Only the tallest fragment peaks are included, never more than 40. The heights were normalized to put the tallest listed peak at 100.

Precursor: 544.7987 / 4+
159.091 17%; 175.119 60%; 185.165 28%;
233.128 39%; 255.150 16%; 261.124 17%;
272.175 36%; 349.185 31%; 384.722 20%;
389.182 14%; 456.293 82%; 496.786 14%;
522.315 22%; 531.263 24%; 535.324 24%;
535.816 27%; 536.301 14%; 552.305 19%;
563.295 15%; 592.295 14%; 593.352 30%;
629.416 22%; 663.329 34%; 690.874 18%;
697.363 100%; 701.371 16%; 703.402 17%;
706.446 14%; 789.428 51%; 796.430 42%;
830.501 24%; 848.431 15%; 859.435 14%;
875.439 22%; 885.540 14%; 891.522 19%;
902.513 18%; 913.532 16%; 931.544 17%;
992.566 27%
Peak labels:
- y1, 175.119
- y4, 456.293
- y5, 593.352
- y8, 891.522
- y9, 992.566
- y9++, 496.786
- y12++, 690.874
- b6, 697.363
- b6++, 349.185
- b6+++, 233.128
- b7, 796.430
- y10-NH3++, 552.305
- b12-NH3++, 663.329
- internal PY, 261.124
- internal PYQ, 389.182
Interpretation: KREPADVPYQTGQLHPAIR
P(correct): 90%
Mods: none
Mass error: +5.0 ppm
Matched intensity: 51%
Protein's organism: Homo sapiens
Observed mass: 2175.166 Da

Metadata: Material from Homo sapiens was analysed. Recorded for this sample: material: cell line; strain: COV318. The protein sample was treated with trypsin for digestion. Acquired with HCD fragmentation.